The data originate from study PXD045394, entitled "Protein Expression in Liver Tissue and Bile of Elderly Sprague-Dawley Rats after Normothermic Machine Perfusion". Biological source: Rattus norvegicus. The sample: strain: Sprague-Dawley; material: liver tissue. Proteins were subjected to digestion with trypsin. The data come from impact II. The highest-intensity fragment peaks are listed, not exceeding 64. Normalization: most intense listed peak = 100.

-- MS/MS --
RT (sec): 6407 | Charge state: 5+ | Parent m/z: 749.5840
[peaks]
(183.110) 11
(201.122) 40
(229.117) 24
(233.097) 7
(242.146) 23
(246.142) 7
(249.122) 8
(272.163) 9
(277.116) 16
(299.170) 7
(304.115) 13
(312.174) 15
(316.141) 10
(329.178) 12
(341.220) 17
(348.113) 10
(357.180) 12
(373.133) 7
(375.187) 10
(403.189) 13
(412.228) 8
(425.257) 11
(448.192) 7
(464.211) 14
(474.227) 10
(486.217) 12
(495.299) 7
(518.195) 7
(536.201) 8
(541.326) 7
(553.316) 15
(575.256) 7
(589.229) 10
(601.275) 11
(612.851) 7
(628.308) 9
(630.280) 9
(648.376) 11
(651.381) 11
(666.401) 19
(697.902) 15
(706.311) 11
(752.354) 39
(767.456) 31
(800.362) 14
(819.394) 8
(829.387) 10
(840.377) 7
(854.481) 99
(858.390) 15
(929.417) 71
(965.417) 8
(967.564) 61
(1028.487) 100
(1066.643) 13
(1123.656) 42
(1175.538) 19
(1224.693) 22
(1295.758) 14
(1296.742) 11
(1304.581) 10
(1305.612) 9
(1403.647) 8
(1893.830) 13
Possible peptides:
#1 DLQEDKEAVFEVSDTMTAVLQVATGVISTLQIHR [0.99]
Modifications: none
Theoretical neutral mass: 3742.9088 Da
Error: -6.7 ppm
Bond coverage: 21 of 33
Protein match: Argininosuccinate lyase (Asl, P20673)
Order not shown by the fragments: D1-L2, D5-E7, S13-Q21, H33-R34
Fragment annotation: 201.122 -> a2, 229.117 -> b2, 233.097 -> internal TM, 242.146 -> internal LQ, 249.122 -> internal FE-CO, 277.116 -> internal FE, 299.170 -> internal QVA, 304.115 -> internal SDT, 312.174 -> y2, 329.178 -> a3, 357.180 -> b3, 373.133 -> internal QED, 425.257 -> y3, 486.217 -> b4, 553.316 -> y4, 612.851 -> y11++, 648.376 -> y12++, 666.401 -> y5, 697.902 -> y13++, 767.456 -> y6, 840.377 -> b7-H2O, 854.481 -> y7, 858.390 -> b7, 929.417 -> b8, 967.564 -> y8, 1028.487 -> b9, 1066.643 -> y9, 1123.656 -> y10, 1175.538 -> b10, 1224.693 -> y11, 1295.758 -> y12, 1304.581 -> b11, 1403.647 -> b12